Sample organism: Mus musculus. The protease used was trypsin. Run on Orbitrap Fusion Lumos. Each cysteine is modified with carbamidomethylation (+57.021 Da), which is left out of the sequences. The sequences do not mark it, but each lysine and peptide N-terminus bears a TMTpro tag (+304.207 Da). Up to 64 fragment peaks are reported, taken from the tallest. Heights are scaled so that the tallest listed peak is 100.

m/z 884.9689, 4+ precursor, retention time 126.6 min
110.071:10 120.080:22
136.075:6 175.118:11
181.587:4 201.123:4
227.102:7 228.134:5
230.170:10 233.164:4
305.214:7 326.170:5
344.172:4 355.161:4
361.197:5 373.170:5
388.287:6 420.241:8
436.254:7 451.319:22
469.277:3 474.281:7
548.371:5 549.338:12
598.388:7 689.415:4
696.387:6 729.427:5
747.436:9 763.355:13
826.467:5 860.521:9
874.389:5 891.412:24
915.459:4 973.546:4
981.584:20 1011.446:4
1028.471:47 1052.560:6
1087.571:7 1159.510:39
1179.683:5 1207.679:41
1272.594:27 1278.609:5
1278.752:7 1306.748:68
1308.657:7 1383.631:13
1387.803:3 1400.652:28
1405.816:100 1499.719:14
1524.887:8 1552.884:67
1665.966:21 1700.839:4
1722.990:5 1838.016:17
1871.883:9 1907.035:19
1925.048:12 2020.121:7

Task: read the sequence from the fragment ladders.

The neutral mass calculated from the precursor m/z 884.9689 and charge 4+ is 3535.846 Da.

y ions, from the C-terminus, starting at water plus a proton (19.018):
y1 175.118: +156.100 = R
y2 361.197: +186.079 = W
y3 474.281: +113.084 = L/I
y5 763.355: +289.074 = a gap that may be C(+57.02) + E (this step gives no order)
y6 891.412: +128.057 = Q
y7 1028.471: +137.059 = H
y8 1159.510: +131.039 = M
y9 1272.594: +113.084 = L/I
y10 1400.652: +128.058 = Q
y11 1499.719: +99.067 = V
y? 1871.883: +372.164 = possibly W + W
MH+ - last y ion: 1664.97 = unidentified residues

b series read N-terminus first; origin at a proton (1.007):
b1 420.241: +419.234 = D with the terminal +304.21
b3 981.584: +561.343 = a gap that may be E + K(+304.21) (this step gives no order)
b5 1207.679: +226.095 = a gap that may be E + P (this step gives no order)
b6 1306.748: +99.069 = V
b7 1405.816: +99.068 = V
b8 1552.884: +147.068 = F
b9 1665.966: +113.082 = L/I
b10 1722.990: +57.024 = G
b11 1838.016: +115.026 = D
b12 1925.048: +87.032 = S

Across the two ladders, b 1925.048 to the complement of y 1499.719: 113.09 = L/I

From these steps alone: D[561.343 Da][226.095 Da]VVFLGDSLVQLMHQ[289.074 Da]LWR. L stands for leucine or isoleucine, which have the same mass.

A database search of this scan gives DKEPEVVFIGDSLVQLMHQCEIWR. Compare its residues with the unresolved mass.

561.343 = K[TMTpro]E (calculated 561.345)
226.095 = PE (calculated 226.095)
289.074 = C[Carbamidomethyl]E (calculated 289.073)
Its calculated mass is 3535.845 Da, and the precursor gives 3535.846.

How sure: very high
Fragment assignments: 1405.816 -> b7, 1306.748 -> b6, 1552.884 -> b8, 1028.471 -> y7, 1207.679 -> b5, 1159.510 -> y8, 1400.652 -> y10, 1272.594 -> y9, 891.412 -> y6, 120.080 -> imm F, 1665.966 -> b9, 981.584 -> b3, 1907.035 -> b12-18, 1838.016 -> b11, 1499.719 -> y11, 1383.631 -> y10-17, 763.355 -> y5, 1925.048 -> b12, 175.118 -> y1, 110.071 -> imm H, 1871.883 -> y15, 1524.887 -> a8, 420.241 -> b1, 474.281 -> y3, 227.102 -> int. EP, 2020.121 -> b13-18, 1278.752 -> a6, 305.214 -> intact tag, 326.170 -> int. PEV, 874.389 -> y6-17, 228.134 -> int. VQ, 373.170 -> int. IGDS, 1179.683 -> a5, 1722.990 -> b10, 361.197 -> y2, 344.172 -> y2-17, 201.123 -> int. SL, 1011.446 -> y7-17, 1387.803 -> b7-18